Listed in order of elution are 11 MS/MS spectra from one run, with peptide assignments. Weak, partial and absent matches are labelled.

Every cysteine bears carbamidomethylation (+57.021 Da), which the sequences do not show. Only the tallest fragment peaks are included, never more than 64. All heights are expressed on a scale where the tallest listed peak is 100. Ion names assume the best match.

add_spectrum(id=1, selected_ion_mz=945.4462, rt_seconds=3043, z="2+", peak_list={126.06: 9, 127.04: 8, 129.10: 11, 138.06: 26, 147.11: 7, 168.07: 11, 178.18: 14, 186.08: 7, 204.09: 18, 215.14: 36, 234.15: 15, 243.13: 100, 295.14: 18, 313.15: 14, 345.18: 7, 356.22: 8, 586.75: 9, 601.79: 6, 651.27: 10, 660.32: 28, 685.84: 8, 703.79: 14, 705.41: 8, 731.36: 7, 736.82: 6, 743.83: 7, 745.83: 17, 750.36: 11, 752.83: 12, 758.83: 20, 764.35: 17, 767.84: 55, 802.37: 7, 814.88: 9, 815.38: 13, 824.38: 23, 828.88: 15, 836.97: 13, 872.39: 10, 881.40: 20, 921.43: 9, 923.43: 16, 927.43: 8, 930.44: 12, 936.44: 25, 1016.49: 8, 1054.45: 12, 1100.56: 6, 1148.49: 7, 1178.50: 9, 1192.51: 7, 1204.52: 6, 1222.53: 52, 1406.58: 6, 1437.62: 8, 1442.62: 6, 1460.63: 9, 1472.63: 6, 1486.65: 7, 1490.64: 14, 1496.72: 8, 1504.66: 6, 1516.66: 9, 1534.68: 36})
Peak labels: none made
Top candidate: no reliable match

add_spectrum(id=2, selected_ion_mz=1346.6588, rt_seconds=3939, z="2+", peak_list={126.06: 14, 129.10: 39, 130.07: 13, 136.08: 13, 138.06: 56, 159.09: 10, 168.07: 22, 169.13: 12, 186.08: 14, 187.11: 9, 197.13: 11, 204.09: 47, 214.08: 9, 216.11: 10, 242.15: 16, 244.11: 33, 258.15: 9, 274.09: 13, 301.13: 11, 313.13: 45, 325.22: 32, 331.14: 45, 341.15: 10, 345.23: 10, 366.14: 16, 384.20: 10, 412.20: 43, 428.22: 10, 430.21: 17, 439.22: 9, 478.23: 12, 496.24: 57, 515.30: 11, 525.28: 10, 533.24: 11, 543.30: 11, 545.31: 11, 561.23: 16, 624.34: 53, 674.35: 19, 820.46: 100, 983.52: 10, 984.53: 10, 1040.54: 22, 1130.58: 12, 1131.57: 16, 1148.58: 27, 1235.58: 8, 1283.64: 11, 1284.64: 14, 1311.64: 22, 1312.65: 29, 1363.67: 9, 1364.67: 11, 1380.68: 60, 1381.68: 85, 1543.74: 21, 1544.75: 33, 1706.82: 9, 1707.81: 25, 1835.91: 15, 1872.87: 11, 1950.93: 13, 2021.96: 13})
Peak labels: y3 (439.22), y4 (496.24), y5 (624.34), y7 (820.46), y8 (983.52), y9 (1040.54), y14 (1707.81), y15 (1835.91), y16 (1950.93), y17 (2021.96), b2 (244.11), b3 (331.14), b4 (430.21), b5 (543.30), b10 (1148.58), b11 (1311.64), y1-H2O (129.10), y2-H2O (258.15), y4-H2O (478.23), y12-H2O (1363.67), b3-H2O (313.13), b4-H2O (412.20), b5-H2O (525.28), b10-H2O (1130.58), a2 (216.11), a5 (515.30), a11 (1283.64), internal-PV-CO (169.13), internal-SV (187.11), internal-PV (197.13), internal-LQ (242.15), internal-PVK (325.22), internal-LQAD (428.22), internal-PVKGY (545.31), internal-PVKGYE (674.35), immonium Y (136.08), immonium W (159.09), y8 iso1 (984.53), b10-H2O iso1 (1131.57), a11 iso1 (1284.64), b11 iso1 (1312.65), y12-H2O iso1 (1364.67)
Top candidate: GWSVLQADKYYPN[Deamidated]EGYPVKGYEK
Match confidence: 75%
Alternatives: GWSVLQADKYYPNEGYPVKGYEK picked at isotope +1 [15%]
Either deamidation, or the instrument picked a heavier isotope.

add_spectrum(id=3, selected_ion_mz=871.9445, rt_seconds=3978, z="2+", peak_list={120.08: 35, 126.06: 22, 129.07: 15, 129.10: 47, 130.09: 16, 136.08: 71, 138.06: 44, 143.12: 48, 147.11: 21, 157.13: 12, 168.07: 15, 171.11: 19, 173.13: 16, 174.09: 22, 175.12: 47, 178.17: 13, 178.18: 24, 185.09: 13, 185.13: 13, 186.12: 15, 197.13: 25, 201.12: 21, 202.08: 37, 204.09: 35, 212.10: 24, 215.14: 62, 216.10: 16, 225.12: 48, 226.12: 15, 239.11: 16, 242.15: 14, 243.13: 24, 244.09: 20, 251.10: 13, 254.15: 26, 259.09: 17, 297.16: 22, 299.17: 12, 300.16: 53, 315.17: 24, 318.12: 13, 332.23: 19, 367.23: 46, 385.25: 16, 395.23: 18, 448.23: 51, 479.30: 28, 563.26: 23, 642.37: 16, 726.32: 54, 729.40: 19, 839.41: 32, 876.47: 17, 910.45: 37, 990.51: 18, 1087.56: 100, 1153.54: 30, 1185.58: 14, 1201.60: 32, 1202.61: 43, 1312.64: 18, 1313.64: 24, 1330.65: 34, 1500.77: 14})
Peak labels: y1 (147.11), y3 (332.23), y4 (479.30), y5 (642.37), y6 (729.40), y7 (876.47), y8 (990.51), y9 (1087.56), y11 (1330.65), y13 (1500.77), b2 (243.13), b3 (300.16), y1-H2O (129.10), y1-NH3 (130.09), y11-H2O (1312.64), b2-H2O (225.12), b4-H2O (395.23), a2 (215.14), internal-LG-CO (143.12), internal-LG (171.11), internal-GK (186.12), internal-PN (212.10), internal-QN[Deamidated]-CO (216.10), internal-IQ (242.15), internal-QN[Deamidated] (244.09), internal-SY (251.10), internal-GIQ (299.17), immonium F (120.08), immonium Y (136.08), y11-H2O iso1 (1313.64)
Top candidate: ELGIQN[Deamidated]PNFSYFGKK
Match confidence: 70%
Alternatives: ELGIQ[Deamidated]NPNFSYFGKK [25%]
These differ only in where the modification sits.

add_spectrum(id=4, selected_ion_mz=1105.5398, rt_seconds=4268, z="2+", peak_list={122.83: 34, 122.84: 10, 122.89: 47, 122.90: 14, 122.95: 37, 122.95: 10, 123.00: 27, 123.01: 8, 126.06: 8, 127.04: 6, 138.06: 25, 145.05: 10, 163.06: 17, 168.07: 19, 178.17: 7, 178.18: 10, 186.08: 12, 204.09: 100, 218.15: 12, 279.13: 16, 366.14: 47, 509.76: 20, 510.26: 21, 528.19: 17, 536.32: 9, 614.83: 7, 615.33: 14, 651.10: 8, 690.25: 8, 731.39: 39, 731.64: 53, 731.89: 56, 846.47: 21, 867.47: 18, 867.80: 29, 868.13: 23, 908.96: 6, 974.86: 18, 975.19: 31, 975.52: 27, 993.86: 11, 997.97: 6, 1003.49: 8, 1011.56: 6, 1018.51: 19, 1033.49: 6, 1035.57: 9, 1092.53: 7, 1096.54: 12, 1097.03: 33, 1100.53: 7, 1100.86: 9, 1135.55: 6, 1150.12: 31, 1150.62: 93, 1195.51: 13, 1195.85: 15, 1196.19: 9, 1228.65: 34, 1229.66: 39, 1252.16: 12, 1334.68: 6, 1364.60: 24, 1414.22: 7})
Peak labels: none made
Top candidate: unassigned

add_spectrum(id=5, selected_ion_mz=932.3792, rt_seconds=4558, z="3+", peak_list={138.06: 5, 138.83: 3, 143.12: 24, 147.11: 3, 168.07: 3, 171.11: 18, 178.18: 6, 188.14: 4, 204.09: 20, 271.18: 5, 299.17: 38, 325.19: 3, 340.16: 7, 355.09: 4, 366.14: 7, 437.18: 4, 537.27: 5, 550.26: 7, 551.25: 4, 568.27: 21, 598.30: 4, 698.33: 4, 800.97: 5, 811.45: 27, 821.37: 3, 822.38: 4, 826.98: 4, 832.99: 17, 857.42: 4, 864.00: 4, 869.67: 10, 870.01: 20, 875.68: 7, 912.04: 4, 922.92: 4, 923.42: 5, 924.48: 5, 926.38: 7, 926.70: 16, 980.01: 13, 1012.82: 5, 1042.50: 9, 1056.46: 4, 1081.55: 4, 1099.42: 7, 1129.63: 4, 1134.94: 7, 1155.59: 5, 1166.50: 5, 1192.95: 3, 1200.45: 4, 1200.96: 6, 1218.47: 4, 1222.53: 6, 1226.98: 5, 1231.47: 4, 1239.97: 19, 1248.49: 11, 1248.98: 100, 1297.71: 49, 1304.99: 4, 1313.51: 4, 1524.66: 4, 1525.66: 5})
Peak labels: y1 (147.11), y4 (537.27), y17^2 (1099.42), y18^2 (1134.94), y19^2 (1200.45), y20^2 (1248.98), y20^3 (832.99), y21^3 (875.68), b2 (171.11), b3 (299.17), b6 (598.30), y20-H2O^2 (1239.97), a2 (143.12), a3 (271.18), p-H2O^3 (926.38), p-NH3^3 (926.70), y19^2 iso1 (1200.96)
Top candidate: GLQPMAFNDGFYYEDKDDVQFDK and an iron(III) ion in place of three protons (+52.911 Da), position not fixed by the fragments
Match confidence: 40%

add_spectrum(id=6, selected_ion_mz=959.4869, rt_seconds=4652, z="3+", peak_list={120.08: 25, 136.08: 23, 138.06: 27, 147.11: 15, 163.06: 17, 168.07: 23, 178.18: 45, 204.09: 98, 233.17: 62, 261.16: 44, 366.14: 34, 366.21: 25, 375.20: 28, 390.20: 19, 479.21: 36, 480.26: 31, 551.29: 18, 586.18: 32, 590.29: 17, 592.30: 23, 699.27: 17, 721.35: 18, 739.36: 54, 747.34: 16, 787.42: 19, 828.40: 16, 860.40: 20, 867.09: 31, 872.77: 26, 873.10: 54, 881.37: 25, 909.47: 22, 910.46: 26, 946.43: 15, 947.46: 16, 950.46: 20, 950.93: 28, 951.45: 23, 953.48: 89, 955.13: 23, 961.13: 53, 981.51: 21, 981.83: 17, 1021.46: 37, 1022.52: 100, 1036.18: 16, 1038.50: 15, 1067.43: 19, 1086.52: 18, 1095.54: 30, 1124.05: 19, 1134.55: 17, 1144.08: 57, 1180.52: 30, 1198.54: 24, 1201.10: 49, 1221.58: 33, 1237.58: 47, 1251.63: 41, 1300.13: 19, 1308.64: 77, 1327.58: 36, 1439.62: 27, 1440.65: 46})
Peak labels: y1 (147.11), y20^2 (1144.08), y21^2 (1201.10), y22^2 (1251.63), y23^2 (1308.64), y23^3 (872.77), y24^3 (910.46), b2 (261.16), b3 (375.20), b5 (590.29), y23-NH3^2 (1300.13), a2 (233.17), p-H2O^3 (953.48), immonium F (120.08), immonium Y (136.08), y23^3 iso1 (873.10)
Top candidate: FLNTNGDW[Oxidation]YYILGQKPEDGGGFLKK
Match confidence: 25%

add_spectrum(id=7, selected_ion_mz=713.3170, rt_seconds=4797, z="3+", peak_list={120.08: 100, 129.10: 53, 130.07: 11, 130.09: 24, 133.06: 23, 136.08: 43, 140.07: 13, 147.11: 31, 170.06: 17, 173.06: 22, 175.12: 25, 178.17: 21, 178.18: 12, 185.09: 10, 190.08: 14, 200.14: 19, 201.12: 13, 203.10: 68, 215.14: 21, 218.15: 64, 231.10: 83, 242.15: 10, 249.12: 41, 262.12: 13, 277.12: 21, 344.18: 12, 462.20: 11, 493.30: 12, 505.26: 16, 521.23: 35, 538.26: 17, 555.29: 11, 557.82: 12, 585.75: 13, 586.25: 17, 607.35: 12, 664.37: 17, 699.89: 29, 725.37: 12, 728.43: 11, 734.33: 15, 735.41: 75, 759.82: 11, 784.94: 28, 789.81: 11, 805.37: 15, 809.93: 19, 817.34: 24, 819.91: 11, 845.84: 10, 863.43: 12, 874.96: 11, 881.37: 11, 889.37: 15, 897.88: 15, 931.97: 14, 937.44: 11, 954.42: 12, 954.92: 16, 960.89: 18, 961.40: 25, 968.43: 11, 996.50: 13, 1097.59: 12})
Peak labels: y1 (147.11), y2 (218.15), y5 (505.26), y7 (734.33), y8 (805.37), y9 (968.43), y16^2 (897.88), y17^2 (954.42), b2 (231.10), b3 (344.18), y1-H2O (129.10), y1-NH3 (130.09), y2-H2O (200.14), y2-NH3 (201.12), y16-NH3^2 (889.37), a2 (203.10), immonium F (120.08), immonium Y (136.08), y17^2 iso1 (954.92)
Top candidate: TEIFNIGLDEYANDATDAK with a calcium ion in place of two protons (+37.947 Da) (unlocalised)
Match confidence: 40%

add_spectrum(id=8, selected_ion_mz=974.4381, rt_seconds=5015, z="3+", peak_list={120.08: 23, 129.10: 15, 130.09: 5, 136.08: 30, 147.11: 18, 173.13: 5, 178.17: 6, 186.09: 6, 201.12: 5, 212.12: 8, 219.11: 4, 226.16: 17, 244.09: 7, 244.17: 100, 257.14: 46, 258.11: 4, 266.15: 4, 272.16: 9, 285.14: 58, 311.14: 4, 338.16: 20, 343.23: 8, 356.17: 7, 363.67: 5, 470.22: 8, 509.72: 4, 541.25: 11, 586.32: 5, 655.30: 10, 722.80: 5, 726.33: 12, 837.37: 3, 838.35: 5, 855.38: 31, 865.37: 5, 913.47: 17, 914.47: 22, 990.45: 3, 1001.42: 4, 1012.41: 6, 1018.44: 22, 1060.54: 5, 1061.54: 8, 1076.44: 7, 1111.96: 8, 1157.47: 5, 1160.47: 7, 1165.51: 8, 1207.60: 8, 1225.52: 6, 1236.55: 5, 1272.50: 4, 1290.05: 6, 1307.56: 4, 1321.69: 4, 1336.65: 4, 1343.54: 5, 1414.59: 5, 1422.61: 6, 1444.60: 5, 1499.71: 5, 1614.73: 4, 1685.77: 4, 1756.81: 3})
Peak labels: y1 (147.11), y2 (244.17), y3 (343.23), y5 (586.32), y12 (1336.65), y13 (1499.71), y14 (1614.73), y15 (1685.77), y16 (1756.81), b2 (285.14), b3 (356.17), b4 (470.22), b5 (541.25), b6 (655.30), b7 (726.33), b7^2 (363.67), b8 (855.38), b9 (1018.44), b9^2 (509.72), b10 (1165.51), b11 (1236.55), b13 (1422.61), b18^2 (1012.41), b19^2 (1076.44), b20^2 (1111.96), b22^2 (1225.52), b23^2 (1290.05), y1-H2O (129.10), y1-NH3 (130.09), y2-H2O (226.16), b3-H2O (338.16), b8-H2O (837.37), b8-NH3 (838.35), b9-NH3 (1001.42), a2 (257.14), a9 (990.45), internal-AN (186.09), internal-FA (219.11), internal-NE (244.09), internal-EQ (258.11), immonium F (120.08), immonium Y (136.08)
Top candidate: HFANANAEYFAADYESAEQALNEVPK with a sodium ion in place of a proton (+21.982 Da) (unlocalised)
Match confidence: 90%

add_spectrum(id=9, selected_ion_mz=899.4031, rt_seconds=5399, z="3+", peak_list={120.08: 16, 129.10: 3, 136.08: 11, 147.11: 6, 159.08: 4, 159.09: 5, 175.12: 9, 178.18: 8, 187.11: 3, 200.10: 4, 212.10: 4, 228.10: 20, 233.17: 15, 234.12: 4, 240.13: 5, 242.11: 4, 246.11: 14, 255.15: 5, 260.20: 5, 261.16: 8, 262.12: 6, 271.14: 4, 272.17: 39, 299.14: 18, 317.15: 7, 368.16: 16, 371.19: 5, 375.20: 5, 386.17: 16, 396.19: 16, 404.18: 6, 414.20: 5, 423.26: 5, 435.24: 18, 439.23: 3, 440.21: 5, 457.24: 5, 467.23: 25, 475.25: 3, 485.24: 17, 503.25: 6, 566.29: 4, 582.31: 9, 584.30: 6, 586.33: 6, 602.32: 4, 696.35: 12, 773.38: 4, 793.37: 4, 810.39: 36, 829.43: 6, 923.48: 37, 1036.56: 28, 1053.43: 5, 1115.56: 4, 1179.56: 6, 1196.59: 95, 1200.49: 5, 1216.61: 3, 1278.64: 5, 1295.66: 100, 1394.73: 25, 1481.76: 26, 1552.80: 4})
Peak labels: y1 (147.11), y2 (260.20), y3 (423.26), y4 (586.33), y6 (829.43), y9 (1115.56), y10 (1216.61), b2 (261.16), b3 (375.20), y1-H2O (129.10), a2 (233.17), immonium F (120.08), immonium Y (136.08), immonium W (159.09)
Top candidate: IFNFGTDEYANDATSAQGWYYLK, carrying a sodium ion in place of a proton (+21.982 Da) at an undetermined site
Match confidence: 40%

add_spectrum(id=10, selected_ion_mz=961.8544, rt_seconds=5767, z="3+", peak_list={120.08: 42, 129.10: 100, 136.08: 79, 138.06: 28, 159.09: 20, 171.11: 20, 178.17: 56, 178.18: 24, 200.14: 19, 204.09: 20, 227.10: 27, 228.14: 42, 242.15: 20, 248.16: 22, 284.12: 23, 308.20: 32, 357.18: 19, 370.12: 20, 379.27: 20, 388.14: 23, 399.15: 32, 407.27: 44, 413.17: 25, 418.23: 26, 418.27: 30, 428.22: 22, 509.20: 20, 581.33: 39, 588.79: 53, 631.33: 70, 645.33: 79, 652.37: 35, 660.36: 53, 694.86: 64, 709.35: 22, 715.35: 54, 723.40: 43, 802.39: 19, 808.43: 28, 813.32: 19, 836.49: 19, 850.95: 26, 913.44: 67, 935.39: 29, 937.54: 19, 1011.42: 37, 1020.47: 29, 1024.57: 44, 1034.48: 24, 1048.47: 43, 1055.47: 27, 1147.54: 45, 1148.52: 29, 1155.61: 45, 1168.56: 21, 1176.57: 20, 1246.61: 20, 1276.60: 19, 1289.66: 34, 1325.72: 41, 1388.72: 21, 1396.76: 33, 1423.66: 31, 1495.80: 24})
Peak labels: y2 (248.16), y4 (418.27), y5 (581.33), y6 (652.37), y7 (723.40), y8 (836.49), y9 (937.54), y10 (1024.57), y11 (1155.61), y13 (1325.72), y14 (1396.76), b12 (1176.57), b12^2 (588.79), b13 (1289.66), b13^2 (645.33), b14 (1388.72), b14^2 (694.86), b17^2 (808.43), y1-H2O (129.10), internal-VAG (228.14), internal-AGL (242.15), immonium Y (136.08)
Top candidate: KLPETGTHD[Dehydrated]SAGLVVAGLMSTLAAYGLTK
Match confidence: 40%
Alternatives: KLPET[Dehydrated]GTHDSAGLVVAGLMSTLAAYGLTK [15%]; KLPETGT[Dehydrated]HDSAGLVVAGLMSTLAAYGLTK [15%]; KLPETGTHDS[Dehydrated]AGLVVAGLMSTLAAYGLTK [10%]
These differ only in where the modification sits.

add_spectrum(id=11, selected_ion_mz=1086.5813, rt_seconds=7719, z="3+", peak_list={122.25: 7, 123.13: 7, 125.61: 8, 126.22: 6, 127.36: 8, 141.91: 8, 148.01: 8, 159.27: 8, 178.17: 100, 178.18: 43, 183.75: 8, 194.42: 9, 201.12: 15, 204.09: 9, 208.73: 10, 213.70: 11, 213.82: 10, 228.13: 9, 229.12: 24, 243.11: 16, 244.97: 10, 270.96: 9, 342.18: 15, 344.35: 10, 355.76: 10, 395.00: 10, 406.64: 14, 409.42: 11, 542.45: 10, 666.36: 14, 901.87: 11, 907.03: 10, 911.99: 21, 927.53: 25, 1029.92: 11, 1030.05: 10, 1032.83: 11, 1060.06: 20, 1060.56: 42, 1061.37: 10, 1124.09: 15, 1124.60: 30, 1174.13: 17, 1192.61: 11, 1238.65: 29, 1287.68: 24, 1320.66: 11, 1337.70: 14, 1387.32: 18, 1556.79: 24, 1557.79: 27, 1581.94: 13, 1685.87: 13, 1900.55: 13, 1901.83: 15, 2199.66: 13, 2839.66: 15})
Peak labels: none made
Top candidate: no peptide assigned

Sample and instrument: The enzyme used for digestion was trypsin. How were the spectra acquired? On Orbitrap Fusion Lumos, using HCD.